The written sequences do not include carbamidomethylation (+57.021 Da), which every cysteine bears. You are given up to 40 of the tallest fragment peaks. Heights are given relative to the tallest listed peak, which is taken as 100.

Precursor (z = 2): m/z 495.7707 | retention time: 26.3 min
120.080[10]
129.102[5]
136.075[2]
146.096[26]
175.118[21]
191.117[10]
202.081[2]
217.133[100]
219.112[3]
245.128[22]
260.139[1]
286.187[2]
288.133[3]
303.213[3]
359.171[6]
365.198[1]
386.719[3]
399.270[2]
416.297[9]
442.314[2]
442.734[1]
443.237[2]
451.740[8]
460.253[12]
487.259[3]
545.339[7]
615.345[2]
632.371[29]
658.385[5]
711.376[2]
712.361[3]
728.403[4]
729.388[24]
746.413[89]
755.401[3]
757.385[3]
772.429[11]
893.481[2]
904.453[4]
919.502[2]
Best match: unidentified

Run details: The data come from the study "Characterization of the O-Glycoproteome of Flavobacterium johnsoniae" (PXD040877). This sample is of Flavobacterium johnsoniae UW101 origin. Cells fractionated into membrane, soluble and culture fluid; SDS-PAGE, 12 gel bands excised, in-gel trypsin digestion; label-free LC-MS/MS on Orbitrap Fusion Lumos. Conditions of this sample: strain: UW101; extract: SDS-PAGE gel bands, trypsin digest. The digest was prepared with trypsin. Instrument: Orbitrap Fusion Lumos.